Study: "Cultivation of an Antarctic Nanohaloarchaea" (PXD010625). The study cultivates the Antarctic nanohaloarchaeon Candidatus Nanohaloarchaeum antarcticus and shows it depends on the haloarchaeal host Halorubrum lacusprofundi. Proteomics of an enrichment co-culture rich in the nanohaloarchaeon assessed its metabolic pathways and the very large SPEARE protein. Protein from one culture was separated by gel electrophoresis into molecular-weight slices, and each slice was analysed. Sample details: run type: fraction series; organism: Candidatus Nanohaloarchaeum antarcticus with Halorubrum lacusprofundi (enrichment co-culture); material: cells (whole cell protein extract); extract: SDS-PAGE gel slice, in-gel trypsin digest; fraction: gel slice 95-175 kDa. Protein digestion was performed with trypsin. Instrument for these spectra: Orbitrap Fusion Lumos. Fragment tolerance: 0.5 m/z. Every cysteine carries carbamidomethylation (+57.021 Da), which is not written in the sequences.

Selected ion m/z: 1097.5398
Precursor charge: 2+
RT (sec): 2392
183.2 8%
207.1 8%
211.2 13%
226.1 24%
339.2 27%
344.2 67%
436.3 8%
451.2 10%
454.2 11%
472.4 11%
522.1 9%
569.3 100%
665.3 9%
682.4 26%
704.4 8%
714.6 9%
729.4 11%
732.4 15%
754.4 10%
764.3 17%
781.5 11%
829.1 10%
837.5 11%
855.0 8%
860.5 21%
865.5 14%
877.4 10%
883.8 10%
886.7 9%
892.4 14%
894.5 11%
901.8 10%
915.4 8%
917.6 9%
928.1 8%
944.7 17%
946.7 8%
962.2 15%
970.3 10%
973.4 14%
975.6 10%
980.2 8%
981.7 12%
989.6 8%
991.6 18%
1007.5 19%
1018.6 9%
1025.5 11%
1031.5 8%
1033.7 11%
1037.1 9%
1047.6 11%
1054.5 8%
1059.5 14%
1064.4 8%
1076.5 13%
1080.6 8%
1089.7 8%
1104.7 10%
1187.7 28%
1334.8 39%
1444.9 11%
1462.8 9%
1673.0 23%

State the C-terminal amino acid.
Aspartate, D.

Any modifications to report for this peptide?
None.

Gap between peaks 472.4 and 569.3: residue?
The step is 96.9; proline (P) has residue mass 97.1 and matches it.

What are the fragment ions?
y3 +PLD = 344.2, y4 +K = 472.4, y5 +P = 569.3, y6 +I = 682.4, y7 +V = 781.5, y8 +Y = 944.7, y9 +D = 1059.5, y11 +GA = 1187.7, y12 +F = 1334.8, y13 +Q = 1462.8, y15 +PL = 1673.0, y16^2+ +D = 894.5, b5 = 522.1, b7 +PL = 732.4, b8 +Q = 860.5, b9 +F = 1007.5, b10 +G = 1064.4, y13-18 = 1444.9, b9-18 = 989.6, b10-17 = 1047.6, a2 = 207.1, a7 = 704.4

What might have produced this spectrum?
AYGDDPLQFGADYVIPKPLD (99%)

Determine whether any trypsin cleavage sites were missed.
None were missed.